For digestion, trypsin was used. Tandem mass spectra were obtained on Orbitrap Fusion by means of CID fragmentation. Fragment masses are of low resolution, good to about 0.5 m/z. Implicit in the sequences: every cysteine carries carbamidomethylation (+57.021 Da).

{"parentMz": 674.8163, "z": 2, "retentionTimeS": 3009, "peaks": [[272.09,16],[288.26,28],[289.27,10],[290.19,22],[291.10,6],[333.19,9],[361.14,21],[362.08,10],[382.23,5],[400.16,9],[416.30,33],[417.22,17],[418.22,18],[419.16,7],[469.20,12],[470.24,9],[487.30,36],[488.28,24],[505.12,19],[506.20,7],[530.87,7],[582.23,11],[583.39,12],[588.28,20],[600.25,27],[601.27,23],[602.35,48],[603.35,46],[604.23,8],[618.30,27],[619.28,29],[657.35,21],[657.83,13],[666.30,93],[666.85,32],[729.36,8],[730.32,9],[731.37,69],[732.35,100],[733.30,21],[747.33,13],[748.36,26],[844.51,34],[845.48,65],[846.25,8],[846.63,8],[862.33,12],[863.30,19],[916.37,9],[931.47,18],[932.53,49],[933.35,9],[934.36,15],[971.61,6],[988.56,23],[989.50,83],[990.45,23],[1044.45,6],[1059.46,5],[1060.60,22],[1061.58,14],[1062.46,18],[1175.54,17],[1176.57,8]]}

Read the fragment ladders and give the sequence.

Given a precursor m/z of 674.8163 and a charge of 2+, the neutral mass equals 1347.618 Da.

y series, read from the C-terminus, beginning at water plus a proton (19.018):
y2 288.26: +269.24 = a gap consistent with L/I + R
y3 416.30: +128.04 = K/Q
y4 487.30: +71.00 = A
y5 602.35: +115.05 = D
y6 731.37: +129.02 = E
y7 844.51: +113.14 = L/I
y8 931.47: +86.96 = S
y9 988.56: +57.09 = G
y10 1059.46: +70.90 = A
From the end of the y ladder to the whole peptide (MH+): 289.17 = a gap consistent with C(+57.02) + E

b ladder, starting at 1.007 for a proton, read from the N-terminus:
b? 290.19: +289.18 = a gap consistent with C(+57.02) + E
b? 361.14: +70.95 = A
b? 418.22: +57.08 = G
b? 505.12: +86.90 = S
b? 618.30: +113.18 = L/I
b? 747.33: +129.03 = E
b? 862.33: +115.00 = D

These singly charged ions give only part of the sequence: (289.18 Da)AGSLEDA(K/Q)(269.24 Da). Any L could be I.

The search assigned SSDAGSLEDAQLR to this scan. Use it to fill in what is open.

Gap 289.18 -> SSD (289.091)
Gap 269.24 -> LR (269.185)
Its calculated mass is 1347.627 Da, and the precursor gives 1347.618.

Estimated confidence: 99%
What each peak is:
m/z 272.09: b3-18
m/z 288.26: y2
m/z 290.19: b3
m/z 333.19: a4
m/z 361.14: b4
m/z 400.16: b5-18
m/z 416.30: y3
m/z 418.22: b5
m/z 487.30: y4
m/z 505.12: b6
m/z 506.20: b6 M+1
m/z 600.25: b7-18
m/z 602.35: y5
m/z 618.30: b7
m/z 666.30: precursor-18^2+
m/z 729.36: b8-18
m/z 731.37: y6
m/z 747.33: b8
m/z 844.51: y7
m/z 862.33: b9
m/z 931.47: y8
m/z 971.61: y9-17
m/z 988.56: y9
m/z 1044.45: b11-17
m/z 1059.46: y10